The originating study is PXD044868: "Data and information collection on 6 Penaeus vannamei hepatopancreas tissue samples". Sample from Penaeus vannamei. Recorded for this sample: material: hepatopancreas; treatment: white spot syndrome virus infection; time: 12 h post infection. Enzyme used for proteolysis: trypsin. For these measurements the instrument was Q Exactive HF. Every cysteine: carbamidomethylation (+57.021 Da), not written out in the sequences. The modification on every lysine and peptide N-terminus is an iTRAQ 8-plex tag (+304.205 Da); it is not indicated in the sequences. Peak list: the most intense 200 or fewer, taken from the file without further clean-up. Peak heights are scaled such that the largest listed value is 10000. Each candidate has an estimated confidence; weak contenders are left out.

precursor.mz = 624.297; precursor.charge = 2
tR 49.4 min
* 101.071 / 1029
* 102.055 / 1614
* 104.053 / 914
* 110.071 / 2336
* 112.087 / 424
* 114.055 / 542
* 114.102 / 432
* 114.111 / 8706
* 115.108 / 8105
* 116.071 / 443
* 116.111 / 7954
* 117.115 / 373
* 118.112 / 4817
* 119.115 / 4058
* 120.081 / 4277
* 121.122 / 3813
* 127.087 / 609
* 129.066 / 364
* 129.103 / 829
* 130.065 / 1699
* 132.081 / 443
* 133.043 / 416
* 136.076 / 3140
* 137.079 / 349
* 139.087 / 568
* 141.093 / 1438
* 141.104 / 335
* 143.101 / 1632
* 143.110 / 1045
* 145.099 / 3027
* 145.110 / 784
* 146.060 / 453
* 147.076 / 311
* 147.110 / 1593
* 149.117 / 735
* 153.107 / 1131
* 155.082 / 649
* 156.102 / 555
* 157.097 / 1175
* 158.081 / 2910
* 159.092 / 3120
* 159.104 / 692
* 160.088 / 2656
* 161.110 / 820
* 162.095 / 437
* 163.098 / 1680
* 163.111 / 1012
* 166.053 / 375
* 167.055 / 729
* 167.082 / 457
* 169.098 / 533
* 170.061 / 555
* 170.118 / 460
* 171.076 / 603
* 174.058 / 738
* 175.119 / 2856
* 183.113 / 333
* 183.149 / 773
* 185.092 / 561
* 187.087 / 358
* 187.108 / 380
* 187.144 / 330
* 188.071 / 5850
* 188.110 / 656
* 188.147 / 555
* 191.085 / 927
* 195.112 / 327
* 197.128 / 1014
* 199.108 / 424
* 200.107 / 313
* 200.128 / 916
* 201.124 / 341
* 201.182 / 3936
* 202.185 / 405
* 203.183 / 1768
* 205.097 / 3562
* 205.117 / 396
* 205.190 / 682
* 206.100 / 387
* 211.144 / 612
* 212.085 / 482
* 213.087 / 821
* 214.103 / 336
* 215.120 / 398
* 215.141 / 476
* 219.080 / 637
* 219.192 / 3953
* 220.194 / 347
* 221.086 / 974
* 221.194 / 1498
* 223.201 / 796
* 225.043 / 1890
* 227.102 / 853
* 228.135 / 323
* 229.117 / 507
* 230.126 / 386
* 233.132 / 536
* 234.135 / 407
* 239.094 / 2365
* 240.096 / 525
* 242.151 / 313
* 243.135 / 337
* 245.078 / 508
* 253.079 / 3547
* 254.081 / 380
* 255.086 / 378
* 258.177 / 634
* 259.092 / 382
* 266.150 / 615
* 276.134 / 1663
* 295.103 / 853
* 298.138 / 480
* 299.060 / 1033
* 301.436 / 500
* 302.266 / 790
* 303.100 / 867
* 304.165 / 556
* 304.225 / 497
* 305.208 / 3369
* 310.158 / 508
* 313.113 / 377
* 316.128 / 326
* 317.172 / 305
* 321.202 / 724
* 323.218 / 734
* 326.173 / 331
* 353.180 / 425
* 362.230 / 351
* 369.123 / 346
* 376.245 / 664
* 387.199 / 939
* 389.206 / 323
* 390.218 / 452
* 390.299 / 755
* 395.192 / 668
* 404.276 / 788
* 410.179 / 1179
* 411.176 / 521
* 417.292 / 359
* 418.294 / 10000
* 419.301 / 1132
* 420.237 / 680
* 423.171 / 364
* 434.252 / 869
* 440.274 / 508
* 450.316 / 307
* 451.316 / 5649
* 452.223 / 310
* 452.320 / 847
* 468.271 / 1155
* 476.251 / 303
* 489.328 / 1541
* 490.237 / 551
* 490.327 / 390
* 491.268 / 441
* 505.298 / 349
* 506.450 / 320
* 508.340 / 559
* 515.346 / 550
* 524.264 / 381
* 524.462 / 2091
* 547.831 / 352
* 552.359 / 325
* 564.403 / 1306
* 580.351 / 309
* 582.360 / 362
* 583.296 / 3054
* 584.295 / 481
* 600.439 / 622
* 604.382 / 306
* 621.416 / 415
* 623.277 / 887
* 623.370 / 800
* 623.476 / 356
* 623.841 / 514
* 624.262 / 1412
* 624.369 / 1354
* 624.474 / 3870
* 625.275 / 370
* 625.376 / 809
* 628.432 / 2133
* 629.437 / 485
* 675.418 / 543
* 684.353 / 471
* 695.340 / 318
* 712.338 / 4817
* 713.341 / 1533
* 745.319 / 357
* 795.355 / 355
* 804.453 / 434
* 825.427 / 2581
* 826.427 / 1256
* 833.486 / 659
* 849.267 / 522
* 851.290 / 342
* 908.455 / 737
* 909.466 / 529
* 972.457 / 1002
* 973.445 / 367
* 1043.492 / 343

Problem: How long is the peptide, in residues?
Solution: Peptide length = 7 residues.

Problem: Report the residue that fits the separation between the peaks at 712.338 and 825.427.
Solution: Spacing 113.089 -> leucine or isoleucine (L/I), residue mass 113.084.

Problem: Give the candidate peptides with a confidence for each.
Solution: YDEIM[Oxidation]AW, 99%

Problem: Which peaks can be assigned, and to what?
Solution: 205.097 y1, 276.134 y2, 423.171 y3, 468.271 b1, 583.296 b2, 712.338 b3, 825.427 b4, 972.457 b5, 1043.492 b6, 908.455 b5-CH4SO, 440.274 a1, 684.353 a3, 102.055 E immonium, 104.053 M immonium, 136.076 Y immonium, 159.092 W immonium, 305.208 whole tag, 114.102 reporter, 114.111 reporter, 115.108 reporter, 116.111 reporter, 117.115 reporter, 118.112 reporter, 119.115 reporter, 121.122 reporter, 137.079 Y immonium isotope, 206.100 y1 isotope, 584.295 b2 isotope, 713.341 b3 isotope, 826.427 b4 isotope, 909.466 b5-CH4SO isotope

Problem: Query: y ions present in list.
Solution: y1, y2 and y3.

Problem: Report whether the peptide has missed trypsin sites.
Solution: There are none.